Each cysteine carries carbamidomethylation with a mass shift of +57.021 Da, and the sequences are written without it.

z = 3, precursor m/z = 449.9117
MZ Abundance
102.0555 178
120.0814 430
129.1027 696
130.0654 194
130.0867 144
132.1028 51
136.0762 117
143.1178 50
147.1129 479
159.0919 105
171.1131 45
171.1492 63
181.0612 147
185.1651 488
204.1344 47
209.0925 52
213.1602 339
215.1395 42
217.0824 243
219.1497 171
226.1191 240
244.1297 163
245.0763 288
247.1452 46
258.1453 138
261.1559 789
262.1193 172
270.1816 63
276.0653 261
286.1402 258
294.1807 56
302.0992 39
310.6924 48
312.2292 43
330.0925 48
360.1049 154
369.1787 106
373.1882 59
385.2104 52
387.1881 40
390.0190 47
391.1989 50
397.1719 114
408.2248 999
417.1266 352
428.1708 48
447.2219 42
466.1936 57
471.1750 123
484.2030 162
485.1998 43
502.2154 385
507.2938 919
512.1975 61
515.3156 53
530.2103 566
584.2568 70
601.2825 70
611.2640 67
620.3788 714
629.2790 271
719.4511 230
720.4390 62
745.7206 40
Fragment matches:
| m/z | ion |
|---|---|
| 147.1129 | y1 +K |
| 261.1559 | y2 +N |
| 408.2248 | y3 +F |
| 507.2938 | y4 +V |
| 620.3788 | y5 +L |
| 310.6924 | y5(2+) |
| 719.4511 | y6 +V |
| 245.0763 | b2 +DE |
| 360.1049 | b3 +D |
| 417.1266 | b4 +G |
| 530.2103 | b5 +L |
| 629.2790 | b6 +V |
| 129.1027 | y1-H2O |
| 130.0867 | y1-NH3 |
| 244.1297 | y2-NH3 |
| 391.1989 | y3-NH3 |
| 512.1975 | b5-H2O |
| 611.2640 | b6-H2O |
| 217.0824 | a2 |
| 502.2154 | a5 |
| 601.2825 | a6 |
| 143.1178 | int GL-CO |
| 171.1131 | int GL |
| 185.1651 | int LV-CO |
| 213.1602 | int LV |
| 219.1497 | int VF-CO |
| 247.1452 | int VF |
| 262.1193 | int FN |
| 270.1816 | int GLV |
| 286.1402 | int DGL |
| 302.0992 | int EDG |
| 312.2292 | int LVV |
| 385.2104 | int DGLV |
| 102.0555 | immonium E |
| 120.0814 | immonium F |
Candidates, best first:
- DEDGLVVLVFNK (very strong)
Modified residues: none; Molecular formula: C61H98N14O20; Theoretical neutral mass: 1346.7082 Da; Precursor mass error: +3.8 ppm; Explained intensity: 79%; Organism: Homo sapiens; Precursor neutral mass: 1346.713 Da

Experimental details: This one is from Homo sapiens. Proteomes of microdissected cells from formalin-fixed paraffin-embedded human colorectal normal mucosa, adenoma and cancer were compared. The design supports comparison of disease groups across patients, with several runs per patient sample. Recorded for this sample: material: colorectal tissue, microdissected cells (FFPE); clinical group: adenoma. Cleaved with trypsin. Spectra were acquired by HCD fragmentation.